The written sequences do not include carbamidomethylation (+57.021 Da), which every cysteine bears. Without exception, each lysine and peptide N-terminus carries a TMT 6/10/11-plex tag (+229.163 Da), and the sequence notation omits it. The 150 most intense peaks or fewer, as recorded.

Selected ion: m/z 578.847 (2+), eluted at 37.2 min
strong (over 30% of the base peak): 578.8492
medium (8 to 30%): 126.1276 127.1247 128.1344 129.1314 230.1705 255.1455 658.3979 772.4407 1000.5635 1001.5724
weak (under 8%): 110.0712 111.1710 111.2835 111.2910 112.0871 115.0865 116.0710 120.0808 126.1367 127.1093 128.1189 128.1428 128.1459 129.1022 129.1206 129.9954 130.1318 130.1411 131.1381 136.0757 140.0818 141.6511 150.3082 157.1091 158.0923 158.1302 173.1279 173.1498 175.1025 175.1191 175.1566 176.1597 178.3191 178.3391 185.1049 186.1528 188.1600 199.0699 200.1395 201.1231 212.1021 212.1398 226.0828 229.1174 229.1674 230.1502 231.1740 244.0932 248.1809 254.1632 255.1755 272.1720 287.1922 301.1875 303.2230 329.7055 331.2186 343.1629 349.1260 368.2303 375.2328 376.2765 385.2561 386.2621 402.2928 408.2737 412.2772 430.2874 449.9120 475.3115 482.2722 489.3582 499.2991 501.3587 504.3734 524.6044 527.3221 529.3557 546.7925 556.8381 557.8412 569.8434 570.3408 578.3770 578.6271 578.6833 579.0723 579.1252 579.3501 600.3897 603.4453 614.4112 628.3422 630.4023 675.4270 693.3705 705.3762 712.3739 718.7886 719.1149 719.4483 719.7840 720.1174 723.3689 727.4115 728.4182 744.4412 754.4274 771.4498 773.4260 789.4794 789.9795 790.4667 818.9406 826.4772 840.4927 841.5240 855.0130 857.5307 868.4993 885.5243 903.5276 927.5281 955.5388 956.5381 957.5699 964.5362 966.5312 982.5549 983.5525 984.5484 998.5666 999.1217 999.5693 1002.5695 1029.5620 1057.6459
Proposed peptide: TVVENLPR
Conf.: firm
Mods: only the fixed ones
Elemental formula: C48[13C]4H90N13[15N]O15
Explained intensity: 73%
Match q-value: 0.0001
Protein's organism: Homo sapiens
Neutral mass: 1155.679 Da
Order not fixed by the main ion series: none
Fragment annotation: 175.1191 = y1 | 272.1720 = y2 | 385.2561 = y3 | 499.2991 = y4 | 628.3422 = y5 | 727.4115 = y6 | 826.4772 = y7 | 331.2186 = b1 | 430.2874 = b2 | 529.3557 = b3 | 658.3979 = b4 | 772.4407 = b5 | 885.5243 = b6 | 157.1091 = y1-H2O | 158.0923 = y1-NH3 | 254.1632 = y2-H2O | 255.1455 = y2-NH3 | 368.2303 = y3-NH3 | 482.2722 = y4-NH3 | 412.2772 = b2-H2O | 754.4274 = b5-H2O | 868.4993 = b6-NH3 | 303.2230 = a1 | 402.2928 = a2 | 501.3587 = a3 | 630.4023 = a4 | 744.4412 = a5 | 857.5307 = a6 | 569.8434 = prec-H2O^2 | 578.8492 = prec^2 | 201.1231 = internal-VE-CO | 226.0828 = internal-EN-H2O | 229.1174 = internal-VE | 244.0932 = internal-EN | 343.1629 = internal-VEN | 112.0871 = immonium R-NH3 | 230.1705 = intact tag | 126.1276 = reporter | 126.1367 = reporter | 127.1247 = reporter | 128.1344 = reporter | 128.1428 = reporter | 129.1314 = reporter | 130.1318 = reporter | 130.1411 = reporter | 131.1381 = reporter | 231.1740 = intact tag iso1 | 386.2621 = y3 iso1 | 570.3408 = prec-H2O^2 iso1 | 579.3501 = prec^2 iso1 | 728.4182 = y6 iso1

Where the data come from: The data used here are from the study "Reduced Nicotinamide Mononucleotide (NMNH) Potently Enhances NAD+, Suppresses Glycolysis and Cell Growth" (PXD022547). Sampled organism(s): Homo sapiens. Sample conditions: material: cultured cells. Peptides were generated by digestion with trypsin. Tandem mass spectra were obtained on Orbitrap Fusion Lumos by means of HCD fragmentation.